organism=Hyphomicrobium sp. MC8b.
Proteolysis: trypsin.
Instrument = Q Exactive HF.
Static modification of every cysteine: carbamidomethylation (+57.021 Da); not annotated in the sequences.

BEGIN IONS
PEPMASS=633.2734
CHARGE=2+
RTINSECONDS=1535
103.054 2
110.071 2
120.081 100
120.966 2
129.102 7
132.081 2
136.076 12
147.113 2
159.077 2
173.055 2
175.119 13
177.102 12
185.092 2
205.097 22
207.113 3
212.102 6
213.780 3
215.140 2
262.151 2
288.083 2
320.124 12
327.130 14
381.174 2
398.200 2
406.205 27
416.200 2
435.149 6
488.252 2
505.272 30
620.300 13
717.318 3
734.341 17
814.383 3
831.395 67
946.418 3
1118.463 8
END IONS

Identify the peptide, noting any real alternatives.
FGDDPNDVGSSR
P(correct): 99%

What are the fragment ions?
{"immonium F": 120.081, "y8": 831.395, "y5": 505.272, "y4": 406.205, "b2": 205.097, "y7": 734.341, "DPN internal": 327.130, "y1": 175.119, "y6": 620.300, "b3": 320.124, "a2": 177.102, "y11": 1118.463, "PN internal": 212.102, "b4": 435.149, "y9": 946.418, "y7-NH3": 717.318, "y2": 262.151, "y8^2": 416.200, "GDD internal": 288.083, "GD internal": 173.055}

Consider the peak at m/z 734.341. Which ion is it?
The peak at m/z 734.341 belongs to y7, i.e. the last 7 residues (NDVGSSR), charge 1+.

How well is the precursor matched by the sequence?
The m/z calculates to 633.2733, so the error is +0.2 ppm.